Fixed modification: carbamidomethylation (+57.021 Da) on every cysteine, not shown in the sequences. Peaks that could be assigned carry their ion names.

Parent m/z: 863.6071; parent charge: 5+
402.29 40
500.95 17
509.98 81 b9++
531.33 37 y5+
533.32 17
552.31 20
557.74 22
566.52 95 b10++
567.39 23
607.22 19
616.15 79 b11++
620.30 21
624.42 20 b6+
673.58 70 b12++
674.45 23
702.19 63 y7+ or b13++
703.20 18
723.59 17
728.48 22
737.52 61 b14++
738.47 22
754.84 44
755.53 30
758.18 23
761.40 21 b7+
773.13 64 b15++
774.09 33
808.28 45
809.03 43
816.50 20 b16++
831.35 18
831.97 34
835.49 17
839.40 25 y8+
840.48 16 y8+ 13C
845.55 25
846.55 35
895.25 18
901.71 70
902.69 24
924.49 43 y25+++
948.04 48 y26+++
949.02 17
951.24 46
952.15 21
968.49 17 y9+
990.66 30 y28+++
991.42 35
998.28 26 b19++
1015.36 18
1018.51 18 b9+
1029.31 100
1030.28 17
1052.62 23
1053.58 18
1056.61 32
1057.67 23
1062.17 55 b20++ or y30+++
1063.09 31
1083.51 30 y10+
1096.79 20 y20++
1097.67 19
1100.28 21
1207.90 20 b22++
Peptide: GSTHQLHEQLVDGAASTFDKYQVSVTCSAIDEHGNPTGEK - 0.99
Modified residues: only the fixed ones
Formula: C182H281N53O67S
Mass error: +1.4 ppm
Explained intensity: 45%
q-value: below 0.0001
Neutral mass: 4312.999 Da

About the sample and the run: The sample was prepared from Cutibacterium granulosum DSM 20700. Proteolysis was carried out with trypsin. These are CID spectra acquired on Orbitrap Fusion Lumos. Fragment masses are of low resolution, good to about 0.5 m/z.